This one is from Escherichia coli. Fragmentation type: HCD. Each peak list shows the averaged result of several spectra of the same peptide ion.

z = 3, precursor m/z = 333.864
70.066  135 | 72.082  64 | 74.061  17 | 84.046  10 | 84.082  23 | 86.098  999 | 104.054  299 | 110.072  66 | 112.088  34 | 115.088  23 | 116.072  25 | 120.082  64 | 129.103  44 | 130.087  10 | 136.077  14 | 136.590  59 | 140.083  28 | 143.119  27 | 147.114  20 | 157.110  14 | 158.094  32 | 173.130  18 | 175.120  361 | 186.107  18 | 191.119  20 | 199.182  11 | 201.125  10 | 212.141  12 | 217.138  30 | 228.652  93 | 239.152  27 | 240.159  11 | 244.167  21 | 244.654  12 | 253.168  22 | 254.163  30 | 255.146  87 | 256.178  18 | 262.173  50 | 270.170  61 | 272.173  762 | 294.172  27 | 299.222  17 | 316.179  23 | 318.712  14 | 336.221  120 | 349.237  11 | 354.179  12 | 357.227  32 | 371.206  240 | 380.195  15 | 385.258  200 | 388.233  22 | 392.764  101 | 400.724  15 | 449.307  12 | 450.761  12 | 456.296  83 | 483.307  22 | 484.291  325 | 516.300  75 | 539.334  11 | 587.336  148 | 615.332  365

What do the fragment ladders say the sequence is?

Neutral precursor mass: 998.570 Da, from m/z 333.864 at charge 3+.

We read the y series from the C-terminus, starting from water plus a proton (19.018):
y1 175.120: +156.102 = R
y2 272.173: +97.053 = P
y3 385.258: +113.085 = L/I
y4 516.300: +131.042 = M
Whole peptide (MH+) minus the last y ion: 483.28 = residues left unassigned

The b ladder begins at 1.007 (a proton) and is read from the N-terminus:
b2 256.178: +255.171 = a gap that may be R + V (this step gives no order)
b3 371.206: +115.028 = D
b4 484.291: +113.085 = L/I
b5 615.332: +131.041 = M
Taking water and the last b ion from MH+ leaves 366.23 = residues left unassigned

Combined: <255.171>DLMLPR. These steps give only the mass of each gap. L is written for L/I.

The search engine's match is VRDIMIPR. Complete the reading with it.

VR accounts for the 255.171 gap (calc. 255.170).
Calculated mass 998.570 Da; observed 998.570 Da.

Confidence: firm
Identified fragments: imm(P) at 70.066; imm(V) at 72.082; imm(L/I) at 86.098; imm(M) at 104.054; imm(R-NH3) at 112.088; b2-NH3^2 at 120.082; y2^2 at 136.590; y1-H2O at 157.110; y1-NH3 at 158.094; y1 at 175.120; b3^2 at 186.107; b2-NH3 at 239.152; b2-NH3 M+1 at 240.159; y2-H2O at 254.163; y2-NH3 at 255.146; b2 at 256.178; y2 at 272.173; b3-NH3 at 354.179; b3 at 371.206; y3 at 385.258; y7^2 at 450.761; a4 at 456.296; b4 at 484.291; y4 at 516.300; a5 at 587.336; b5 at 615.332